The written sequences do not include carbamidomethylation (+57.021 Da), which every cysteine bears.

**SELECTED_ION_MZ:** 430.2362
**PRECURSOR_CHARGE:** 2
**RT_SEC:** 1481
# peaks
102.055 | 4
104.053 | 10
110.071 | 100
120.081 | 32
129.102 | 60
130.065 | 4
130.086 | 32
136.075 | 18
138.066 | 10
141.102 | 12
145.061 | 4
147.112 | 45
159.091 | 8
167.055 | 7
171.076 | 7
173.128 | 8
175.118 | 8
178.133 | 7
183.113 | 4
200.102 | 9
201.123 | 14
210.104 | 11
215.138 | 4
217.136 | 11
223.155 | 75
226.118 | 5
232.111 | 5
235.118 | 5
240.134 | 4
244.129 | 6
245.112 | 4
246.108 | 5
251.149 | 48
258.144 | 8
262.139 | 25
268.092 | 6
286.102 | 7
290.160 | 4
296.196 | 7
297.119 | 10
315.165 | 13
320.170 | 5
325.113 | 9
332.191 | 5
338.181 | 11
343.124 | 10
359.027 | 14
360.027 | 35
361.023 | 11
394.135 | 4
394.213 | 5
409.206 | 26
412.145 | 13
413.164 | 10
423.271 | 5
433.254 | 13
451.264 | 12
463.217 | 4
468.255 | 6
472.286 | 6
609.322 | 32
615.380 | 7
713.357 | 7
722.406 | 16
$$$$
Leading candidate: LHSLFDK, 75% / HLSLFDK, 20%
Two adjacent residues could be the other way round.
Measured neutral mass: 858.458 Da
Peak assignments for the leading candidate: 110.071 H immonium, 120.081 F immonium, 129.102 y1-H2O, 130.086 y1-NH3, 147.112 y1, 173.128 internal SL-CO, 183.113 internal SL-H2O, 201.123 internal SL, 223.155 a2, 244.129 y2-H2O, 245.112 y2-NH3, 251.149 b2, 262.139 y2, 320.170 b3-H2O, 338.181 b3, 409.206 y3, 423.271 a4, 433.254 b4-H2O, 451.264 b4, 463.217 internal SLFD, 609.322 y5, 713.357 b6

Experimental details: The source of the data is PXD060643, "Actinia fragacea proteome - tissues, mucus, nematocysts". Sampled organism(s): Actinia fragacea. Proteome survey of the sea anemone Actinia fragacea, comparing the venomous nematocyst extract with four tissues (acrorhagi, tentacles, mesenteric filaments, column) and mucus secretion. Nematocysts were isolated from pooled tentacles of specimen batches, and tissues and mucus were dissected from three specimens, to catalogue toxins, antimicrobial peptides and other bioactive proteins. Conditions of this sample: extract: SDT buffer protein extract, trypsin digest. Digestion of the proteins employed trypsin. Mass spectrometer Q Exactive HF, fragmentation HCD.